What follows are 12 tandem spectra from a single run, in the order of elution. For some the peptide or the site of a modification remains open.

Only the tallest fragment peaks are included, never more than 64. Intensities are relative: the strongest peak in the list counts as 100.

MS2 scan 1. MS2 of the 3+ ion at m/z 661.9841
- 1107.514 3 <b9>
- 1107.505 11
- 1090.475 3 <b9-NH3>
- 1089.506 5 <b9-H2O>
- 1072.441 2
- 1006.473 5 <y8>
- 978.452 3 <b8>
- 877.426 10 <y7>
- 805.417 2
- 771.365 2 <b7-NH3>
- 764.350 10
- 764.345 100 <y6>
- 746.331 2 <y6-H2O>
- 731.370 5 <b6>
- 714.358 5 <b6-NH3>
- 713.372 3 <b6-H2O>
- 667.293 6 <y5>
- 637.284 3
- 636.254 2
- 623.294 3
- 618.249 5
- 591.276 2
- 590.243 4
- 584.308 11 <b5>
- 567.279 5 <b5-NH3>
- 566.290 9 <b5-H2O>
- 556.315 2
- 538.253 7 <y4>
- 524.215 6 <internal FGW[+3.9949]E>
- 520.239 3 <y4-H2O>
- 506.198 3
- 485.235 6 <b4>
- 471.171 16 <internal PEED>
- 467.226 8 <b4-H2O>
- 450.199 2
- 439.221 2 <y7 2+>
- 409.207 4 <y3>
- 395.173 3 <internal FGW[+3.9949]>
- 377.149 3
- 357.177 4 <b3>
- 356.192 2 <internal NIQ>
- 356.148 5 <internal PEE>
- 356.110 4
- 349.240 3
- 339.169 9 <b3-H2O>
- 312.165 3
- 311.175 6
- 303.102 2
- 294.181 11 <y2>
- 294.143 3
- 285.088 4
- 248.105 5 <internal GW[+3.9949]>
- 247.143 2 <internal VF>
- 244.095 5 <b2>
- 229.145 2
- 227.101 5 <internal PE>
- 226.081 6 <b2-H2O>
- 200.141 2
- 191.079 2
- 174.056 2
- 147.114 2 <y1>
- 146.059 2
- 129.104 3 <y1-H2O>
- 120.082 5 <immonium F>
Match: ENIQVFGW[+3.9949]EIPEEDFK 0.90
Modified residues: oxidation to kynurenine on W8 | Calculated monoisotopic mass: 1982.9262 Da | Bonds covered: 13 of 15

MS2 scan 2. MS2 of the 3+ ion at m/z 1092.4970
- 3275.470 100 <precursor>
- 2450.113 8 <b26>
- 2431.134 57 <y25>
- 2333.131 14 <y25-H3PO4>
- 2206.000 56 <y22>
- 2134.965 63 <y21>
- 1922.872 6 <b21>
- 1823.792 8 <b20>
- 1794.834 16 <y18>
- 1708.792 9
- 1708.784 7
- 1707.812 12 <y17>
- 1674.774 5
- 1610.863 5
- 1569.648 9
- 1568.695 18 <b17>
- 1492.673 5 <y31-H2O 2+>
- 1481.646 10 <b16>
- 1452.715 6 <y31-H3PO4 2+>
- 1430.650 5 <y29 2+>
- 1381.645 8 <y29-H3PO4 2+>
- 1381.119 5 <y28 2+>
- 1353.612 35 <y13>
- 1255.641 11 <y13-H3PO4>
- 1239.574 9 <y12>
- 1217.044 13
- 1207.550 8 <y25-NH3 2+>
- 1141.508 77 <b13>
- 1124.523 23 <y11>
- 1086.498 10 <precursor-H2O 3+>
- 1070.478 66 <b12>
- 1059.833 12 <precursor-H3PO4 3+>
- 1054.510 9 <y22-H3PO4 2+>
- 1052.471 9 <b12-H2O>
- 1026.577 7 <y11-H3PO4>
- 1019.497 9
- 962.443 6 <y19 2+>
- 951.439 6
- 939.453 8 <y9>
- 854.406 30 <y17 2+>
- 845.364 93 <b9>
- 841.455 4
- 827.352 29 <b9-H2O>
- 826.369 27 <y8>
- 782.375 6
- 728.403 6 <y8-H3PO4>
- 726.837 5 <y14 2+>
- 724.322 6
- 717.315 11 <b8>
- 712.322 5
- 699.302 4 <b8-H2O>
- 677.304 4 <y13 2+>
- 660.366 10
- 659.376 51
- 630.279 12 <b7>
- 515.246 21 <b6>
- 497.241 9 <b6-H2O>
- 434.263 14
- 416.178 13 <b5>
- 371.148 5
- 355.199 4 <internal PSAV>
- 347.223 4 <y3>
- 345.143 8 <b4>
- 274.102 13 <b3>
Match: SDAAAVDSQPGAAPNESPSAVNN[+0.9840]GQLSPGAS[+79.9663]TVK 0.85
Modified residues: deamidation on N23 and phosphorylation on S31 | Calculated monoisotopic mass: 3274.4627 Da | Bonds covered: 19 of 33

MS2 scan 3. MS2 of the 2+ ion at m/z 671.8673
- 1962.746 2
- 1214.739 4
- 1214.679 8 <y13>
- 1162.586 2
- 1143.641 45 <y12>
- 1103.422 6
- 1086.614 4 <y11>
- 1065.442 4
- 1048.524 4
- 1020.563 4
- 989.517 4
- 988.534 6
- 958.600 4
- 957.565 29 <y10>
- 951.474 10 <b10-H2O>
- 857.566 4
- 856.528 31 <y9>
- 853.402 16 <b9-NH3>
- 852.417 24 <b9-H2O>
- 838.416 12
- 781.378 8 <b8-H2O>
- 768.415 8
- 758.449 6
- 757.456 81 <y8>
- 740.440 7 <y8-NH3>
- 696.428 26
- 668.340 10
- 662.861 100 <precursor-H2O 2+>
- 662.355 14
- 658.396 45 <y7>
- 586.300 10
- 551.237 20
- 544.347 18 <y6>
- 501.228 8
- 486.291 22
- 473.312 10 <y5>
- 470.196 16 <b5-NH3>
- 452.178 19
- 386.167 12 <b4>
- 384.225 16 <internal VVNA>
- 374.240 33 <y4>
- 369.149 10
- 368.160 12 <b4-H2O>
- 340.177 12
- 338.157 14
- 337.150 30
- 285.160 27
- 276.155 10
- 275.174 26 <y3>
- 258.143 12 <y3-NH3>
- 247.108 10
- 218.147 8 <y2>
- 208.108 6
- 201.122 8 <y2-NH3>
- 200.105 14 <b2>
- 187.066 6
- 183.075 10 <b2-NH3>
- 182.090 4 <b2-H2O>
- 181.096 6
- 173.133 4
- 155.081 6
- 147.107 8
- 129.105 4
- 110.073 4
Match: QAGETVVNAVVGAK 0.99
Modified residues: none | Calculated monoisotopic mass: 1341.7252 Da | Bonds covered: 12 of 13

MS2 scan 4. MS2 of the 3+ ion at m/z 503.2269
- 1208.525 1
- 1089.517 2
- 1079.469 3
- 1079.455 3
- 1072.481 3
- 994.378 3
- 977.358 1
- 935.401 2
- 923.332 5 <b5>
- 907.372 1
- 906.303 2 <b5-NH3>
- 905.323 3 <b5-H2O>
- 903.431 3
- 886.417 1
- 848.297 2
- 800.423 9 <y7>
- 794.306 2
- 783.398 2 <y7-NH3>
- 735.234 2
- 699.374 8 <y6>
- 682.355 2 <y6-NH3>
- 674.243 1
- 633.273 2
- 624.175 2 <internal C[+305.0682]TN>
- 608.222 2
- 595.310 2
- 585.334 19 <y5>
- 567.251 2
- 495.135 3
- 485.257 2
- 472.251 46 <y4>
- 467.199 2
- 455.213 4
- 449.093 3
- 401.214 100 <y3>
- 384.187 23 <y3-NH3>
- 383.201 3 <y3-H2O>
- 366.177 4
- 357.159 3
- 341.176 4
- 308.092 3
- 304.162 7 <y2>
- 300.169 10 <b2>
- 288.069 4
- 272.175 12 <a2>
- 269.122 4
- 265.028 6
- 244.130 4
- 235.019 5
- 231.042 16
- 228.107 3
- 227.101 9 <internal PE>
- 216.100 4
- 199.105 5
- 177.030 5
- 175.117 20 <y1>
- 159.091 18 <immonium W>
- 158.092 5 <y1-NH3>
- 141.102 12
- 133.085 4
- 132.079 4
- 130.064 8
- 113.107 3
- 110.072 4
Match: IWC[+305.0682]TNLAPER 0.90
Modified residues: glutathionylation on C3 | Calculated monoisotopic mass: 1506.6595 Da | Bonds covered: 8 of 9

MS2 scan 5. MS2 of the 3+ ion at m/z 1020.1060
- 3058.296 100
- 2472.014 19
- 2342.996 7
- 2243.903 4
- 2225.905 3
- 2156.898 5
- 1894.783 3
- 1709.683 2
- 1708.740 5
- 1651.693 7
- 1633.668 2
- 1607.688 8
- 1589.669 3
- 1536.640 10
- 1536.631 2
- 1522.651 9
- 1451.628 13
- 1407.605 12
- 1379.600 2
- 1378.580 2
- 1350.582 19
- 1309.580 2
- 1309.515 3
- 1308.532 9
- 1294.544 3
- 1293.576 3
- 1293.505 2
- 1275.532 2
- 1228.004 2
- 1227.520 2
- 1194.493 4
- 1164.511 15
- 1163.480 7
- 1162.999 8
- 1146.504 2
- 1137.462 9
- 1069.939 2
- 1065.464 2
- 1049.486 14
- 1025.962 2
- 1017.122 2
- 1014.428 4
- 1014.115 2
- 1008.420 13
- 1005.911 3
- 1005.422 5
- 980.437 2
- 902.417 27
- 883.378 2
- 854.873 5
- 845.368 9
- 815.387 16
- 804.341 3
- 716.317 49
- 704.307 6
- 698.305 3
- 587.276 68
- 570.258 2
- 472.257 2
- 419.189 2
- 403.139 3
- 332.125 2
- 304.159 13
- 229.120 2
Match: no confident match

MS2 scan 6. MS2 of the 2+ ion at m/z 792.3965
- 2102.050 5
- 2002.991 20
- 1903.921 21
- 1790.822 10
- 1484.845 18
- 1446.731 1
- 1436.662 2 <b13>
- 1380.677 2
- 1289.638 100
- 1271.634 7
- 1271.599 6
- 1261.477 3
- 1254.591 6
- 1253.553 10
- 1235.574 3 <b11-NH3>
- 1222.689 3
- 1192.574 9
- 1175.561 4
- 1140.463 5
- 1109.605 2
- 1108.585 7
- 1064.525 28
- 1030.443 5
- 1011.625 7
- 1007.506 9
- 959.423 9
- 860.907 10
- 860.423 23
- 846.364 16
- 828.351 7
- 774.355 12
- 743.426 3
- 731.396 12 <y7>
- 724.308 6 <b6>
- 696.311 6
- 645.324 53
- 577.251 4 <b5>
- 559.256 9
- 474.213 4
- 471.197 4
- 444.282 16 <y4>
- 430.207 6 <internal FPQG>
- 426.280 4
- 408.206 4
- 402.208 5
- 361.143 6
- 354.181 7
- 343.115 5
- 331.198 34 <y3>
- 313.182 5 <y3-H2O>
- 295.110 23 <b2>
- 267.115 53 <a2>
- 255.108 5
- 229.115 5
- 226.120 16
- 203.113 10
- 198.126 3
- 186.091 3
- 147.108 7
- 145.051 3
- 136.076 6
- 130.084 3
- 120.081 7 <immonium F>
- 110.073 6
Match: M[+15.9949]FPQGFKTADLPSK as its M+1 isotope 0.90
Modified residues: oxidation on M1 | Calculated monoisotopic mass: 1581.7861 Da | Bonds covered: 7 of 13

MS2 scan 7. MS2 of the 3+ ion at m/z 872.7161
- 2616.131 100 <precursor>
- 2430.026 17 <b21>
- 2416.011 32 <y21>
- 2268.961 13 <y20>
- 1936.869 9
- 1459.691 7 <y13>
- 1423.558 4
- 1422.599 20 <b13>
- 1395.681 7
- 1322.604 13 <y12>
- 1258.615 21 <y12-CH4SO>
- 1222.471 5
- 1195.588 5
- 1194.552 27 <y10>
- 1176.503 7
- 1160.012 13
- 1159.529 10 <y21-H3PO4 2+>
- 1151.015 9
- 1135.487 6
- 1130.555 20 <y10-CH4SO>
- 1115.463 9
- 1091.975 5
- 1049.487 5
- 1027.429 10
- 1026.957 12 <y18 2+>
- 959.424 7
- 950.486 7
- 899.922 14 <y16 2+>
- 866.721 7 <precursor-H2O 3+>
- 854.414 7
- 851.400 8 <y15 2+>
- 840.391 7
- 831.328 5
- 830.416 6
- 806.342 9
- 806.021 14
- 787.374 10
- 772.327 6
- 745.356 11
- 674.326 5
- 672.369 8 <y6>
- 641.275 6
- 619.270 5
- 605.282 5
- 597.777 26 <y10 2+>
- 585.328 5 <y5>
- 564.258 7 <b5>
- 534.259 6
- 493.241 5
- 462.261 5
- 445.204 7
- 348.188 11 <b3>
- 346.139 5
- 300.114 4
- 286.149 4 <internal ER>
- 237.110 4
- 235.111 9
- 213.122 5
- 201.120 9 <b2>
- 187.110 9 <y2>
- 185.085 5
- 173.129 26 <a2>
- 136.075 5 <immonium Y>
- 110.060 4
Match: TVFSESS[+79.9663]PELHGAPM[+15.9949]YDSERIPA 0.70; or TVFSES[+79.9663]SPELHGAPM[+15.9949]YDSERIPA 0.25
The doubt is over which residue is modified.

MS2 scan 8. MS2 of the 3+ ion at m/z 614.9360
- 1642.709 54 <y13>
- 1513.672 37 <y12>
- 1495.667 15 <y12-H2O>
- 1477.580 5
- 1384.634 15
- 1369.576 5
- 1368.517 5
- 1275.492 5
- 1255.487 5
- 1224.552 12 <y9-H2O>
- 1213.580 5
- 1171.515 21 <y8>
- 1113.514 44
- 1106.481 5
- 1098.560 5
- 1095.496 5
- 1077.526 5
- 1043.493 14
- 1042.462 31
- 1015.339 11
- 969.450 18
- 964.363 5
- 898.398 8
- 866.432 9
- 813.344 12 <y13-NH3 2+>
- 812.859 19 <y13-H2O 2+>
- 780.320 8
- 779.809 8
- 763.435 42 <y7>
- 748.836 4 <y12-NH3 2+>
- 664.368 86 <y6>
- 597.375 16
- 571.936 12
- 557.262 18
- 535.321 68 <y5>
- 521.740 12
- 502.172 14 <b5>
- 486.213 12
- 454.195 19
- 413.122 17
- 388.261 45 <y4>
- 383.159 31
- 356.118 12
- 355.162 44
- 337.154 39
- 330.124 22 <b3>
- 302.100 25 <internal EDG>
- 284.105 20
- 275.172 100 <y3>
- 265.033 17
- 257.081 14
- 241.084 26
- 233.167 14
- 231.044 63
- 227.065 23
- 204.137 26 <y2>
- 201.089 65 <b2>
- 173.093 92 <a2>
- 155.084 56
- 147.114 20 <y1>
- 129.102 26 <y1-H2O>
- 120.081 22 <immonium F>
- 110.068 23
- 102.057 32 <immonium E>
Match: AEEDGVAC[+305.0682]VEFIAGK 0.90
Modified residues: glutathionylation on C8 | Calculated monoisotopic mass: 1841.7812 Da | Bonds covered: 11 of 14

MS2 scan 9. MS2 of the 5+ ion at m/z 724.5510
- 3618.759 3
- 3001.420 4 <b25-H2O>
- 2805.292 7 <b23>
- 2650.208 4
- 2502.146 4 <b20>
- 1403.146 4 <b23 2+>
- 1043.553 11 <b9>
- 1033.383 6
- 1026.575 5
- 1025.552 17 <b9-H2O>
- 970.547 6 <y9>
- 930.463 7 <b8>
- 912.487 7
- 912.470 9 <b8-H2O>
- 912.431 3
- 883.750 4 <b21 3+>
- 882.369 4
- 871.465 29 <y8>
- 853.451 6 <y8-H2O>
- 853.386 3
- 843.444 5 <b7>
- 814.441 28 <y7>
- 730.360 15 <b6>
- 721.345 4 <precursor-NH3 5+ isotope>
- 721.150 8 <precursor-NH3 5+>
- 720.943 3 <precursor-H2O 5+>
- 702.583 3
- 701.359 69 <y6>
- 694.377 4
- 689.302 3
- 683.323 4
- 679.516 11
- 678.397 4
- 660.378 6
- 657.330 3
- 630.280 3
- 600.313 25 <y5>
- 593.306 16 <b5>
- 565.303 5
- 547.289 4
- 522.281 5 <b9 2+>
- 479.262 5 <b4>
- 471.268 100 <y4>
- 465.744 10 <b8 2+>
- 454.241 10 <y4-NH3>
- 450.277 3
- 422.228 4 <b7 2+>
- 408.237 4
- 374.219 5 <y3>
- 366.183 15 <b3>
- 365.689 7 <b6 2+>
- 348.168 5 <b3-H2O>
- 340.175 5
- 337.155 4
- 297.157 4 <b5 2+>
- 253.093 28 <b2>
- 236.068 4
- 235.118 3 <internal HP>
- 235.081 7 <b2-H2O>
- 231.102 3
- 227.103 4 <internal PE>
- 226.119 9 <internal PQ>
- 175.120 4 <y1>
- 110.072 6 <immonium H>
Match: DHILNHLSIPAAC[+305.0682]FTHPEISM[+15.9949]VGLTEPQAR 0.70

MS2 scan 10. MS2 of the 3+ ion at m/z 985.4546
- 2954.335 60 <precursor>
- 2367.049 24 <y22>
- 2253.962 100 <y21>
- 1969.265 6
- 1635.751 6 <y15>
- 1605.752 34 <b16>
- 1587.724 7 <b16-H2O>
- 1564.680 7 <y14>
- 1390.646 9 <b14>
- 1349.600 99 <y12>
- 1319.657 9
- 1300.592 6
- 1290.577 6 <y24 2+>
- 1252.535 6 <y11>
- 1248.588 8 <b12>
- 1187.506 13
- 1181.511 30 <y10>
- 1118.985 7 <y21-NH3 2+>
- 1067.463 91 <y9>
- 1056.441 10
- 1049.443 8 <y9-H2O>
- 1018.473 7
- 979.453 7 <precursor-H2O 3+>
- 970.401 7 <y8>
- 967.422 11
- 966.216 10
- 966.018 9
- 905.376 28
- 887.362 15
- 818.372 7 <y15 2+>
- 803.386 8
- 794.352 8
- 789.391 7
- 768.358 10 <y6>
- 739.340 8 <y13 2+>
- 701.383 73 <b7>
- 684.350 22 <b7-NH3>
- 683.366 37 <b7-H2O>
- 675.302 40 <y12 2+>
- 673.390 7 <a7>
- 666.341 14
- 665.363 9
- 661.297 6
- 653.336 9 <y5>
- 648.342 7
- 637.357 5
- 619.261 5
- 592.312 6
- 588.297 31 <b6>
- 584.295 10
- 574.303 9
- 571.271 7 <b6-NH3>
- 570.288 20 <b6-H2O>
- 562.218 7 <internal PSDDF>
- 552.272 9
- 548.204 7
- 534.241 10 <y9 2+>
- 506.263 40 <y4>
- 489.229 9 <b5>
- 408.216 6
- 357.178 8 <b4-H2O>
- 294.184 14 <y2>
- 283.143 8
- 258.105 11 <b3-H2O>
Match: SSTVNVLPSS[+79.9663]PVAASQPANPSDDFPDFK 0.90; or SSTVNVLPS[+79.9663]SPVAASQPANPSDDFPDFK 0.10
The doubt is over which residue is modified.
Modified residues: phosphorylation on S10 | Calculated monoisotopic mass: 2953.3383 Da | Bonds covered: 17 of 27

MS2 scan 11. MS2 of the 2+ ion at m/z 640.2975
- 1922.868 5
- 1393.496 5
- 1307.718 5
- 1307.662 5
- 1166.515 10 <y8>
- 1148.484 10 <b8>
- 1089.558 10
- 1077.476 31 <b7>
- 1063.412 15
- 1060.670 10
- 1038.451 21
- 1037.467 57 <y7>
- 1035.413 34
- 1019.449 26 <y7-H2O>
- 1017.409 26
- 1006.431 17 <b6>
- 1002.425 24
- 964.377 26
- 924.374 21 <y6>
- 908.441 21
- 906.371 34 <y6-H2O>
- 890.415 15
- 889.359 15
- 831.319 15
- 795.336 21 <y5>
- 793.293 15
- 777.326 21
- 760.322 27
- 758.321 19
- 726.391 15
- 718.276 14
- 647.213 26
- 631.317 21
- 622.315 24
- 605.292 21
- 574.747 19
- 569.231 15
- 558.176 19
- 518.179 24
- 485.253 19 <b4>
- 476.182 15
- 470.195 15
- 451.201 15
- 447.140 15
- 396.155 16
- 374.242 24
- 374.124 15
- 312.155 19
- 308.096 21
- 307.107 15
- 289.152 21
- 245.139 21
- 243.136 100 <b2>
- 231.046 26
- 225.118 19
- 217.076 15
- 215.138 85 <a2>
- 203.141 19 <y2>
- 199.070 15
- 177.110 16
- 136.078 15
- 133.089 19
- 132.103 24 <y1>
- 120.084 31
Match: IEIEC[+305.0682]IAAL 0.85
Modified residues: glutathionylation on C5 | Calculated monoisotopic mass: 1278.5836 Da | Bonds covered: 7 of 8

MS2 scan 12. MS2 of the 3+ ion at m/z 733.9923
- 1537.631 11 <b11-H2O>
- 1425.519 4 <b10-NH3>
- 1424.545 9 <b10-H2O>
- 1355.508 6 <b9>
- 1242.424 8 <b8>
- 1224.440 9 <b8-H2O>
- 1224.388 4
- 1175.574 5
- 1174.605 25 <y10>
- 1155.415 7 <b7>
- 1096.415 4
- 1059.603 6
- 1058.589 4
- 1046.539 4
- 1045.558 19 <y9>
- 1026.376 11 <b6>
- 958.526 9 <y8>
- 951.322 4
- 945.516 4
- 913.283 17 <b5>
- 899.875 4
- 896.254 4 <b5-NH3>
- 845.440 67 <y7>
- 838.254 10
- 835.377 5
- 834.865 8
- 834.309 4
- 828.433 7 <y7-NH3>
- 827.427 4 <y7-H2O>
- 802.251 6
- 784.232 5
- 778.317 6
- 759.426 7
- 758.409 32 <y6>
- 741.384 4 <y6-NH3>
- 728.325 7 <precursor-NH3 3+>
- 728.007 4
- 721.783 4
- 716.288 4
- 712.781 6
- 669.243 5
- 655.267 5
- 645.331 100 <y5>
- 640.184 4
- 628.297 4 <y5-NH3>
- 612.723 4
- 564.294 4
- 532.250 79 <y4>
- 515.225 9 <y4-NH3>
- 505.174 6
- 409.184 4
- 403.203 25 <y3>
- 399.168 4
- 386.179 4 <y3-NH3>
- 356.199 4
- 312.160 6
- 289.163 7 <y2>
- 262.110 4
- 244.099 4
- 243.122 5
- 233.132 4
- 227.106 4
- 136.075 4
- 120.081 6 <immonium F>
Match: DC[+305.0682]FNQIESLSLLENNR 0.85
Modified residues: glutathionylation on C2 | Calculated monoisotopic mass: 2198.9572 Da | Bonds covered: 10 of 15

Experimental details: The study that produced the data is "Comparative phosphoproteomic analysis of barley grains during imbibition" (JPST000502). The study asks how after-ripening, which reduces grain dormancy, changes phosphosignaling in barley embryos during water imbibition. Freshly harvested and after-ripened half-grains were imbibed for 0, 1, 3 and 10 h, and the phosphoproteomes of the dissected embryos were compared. Embryos from imbibed half-grains were extracted in 8 M urea, digested with Lys-C and trypsin, and SDB-XC desalted. Phosphopeptides were enriched by HAMMOC titania tips and analysed by LC-MS/MS on a TripleTOF 5600. Conditions of this sample: organism: Hordeum vulgare; strain: Golden Promise; material: embryo; extract: phosphopeptide enrichment (HAMMOC, titania). Protease for the digest: trypsin. The instrument used was TripleTOF 5600.